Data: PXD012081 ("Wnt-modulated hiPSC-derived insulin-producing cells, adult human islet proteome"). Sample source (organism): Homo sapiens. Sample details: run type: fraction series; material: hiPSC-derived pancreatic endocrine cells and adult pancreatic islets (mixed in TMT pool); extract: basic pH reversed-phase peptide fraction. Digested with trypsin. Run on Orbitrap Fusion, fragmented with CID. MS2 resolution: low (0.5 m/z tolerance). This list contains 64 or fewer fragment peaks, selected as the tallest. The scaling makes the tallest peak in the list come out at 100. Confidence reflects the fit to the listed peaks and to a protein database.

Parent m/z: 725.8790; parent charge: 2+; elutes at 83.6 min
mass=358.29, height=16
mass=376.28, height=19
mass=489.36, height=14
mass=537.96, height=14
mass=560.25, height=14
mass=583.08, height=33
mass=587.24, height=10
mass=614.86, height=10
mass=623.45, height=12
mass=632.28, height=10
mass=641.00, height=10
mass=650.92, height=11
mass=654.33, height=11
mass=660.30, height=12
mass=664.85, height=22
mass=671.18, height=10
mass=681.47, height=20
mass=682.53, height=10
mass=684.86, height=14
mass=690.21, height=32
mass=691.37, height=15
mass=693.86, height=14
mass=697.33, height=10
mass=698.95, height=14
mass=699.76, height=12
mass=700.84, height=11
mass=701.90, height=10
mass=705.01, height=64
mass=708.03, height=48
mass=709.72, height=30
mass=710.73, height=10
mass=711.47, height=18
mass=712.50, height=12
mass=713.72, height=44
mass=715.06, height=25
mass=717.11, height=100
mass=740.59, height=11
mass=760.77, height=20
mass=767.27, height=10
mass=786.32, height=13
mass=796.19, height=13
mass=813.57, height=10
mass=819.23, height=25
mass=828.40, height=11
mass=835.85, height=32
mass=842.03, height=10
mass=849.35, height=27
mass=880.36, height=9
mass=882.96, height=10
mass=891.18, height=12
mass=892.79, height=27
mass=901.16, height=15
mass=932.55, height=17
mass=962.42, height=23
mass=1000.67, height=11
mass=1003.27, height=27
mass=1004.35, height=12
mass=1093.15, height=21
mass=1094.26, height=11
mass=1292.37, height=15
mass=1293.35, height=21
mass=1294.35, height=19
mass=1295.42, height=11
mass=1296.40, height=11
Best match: (+229.16)-QMAMQIAWSR
Certainty: firm, 99%
Other contenders: none
Formula: C60[13C]4H104N17[15N]O16S2
Theoretical neutral mass: 1449.7424 Da
Error: +0.7 ppm
Explained intensity: 18%
Source protein: Plasminogen receptor (KT) (PLGRKT, Q9HBL7)
Assignments: 717.11 -> precursor-H2O 2+, 819.23 -> b5, 962.42 -> y8, 932.55 -> b6, 358.29 -> b1, 489.36 -> b2, 560.25 -> b3, 632.28 -> y5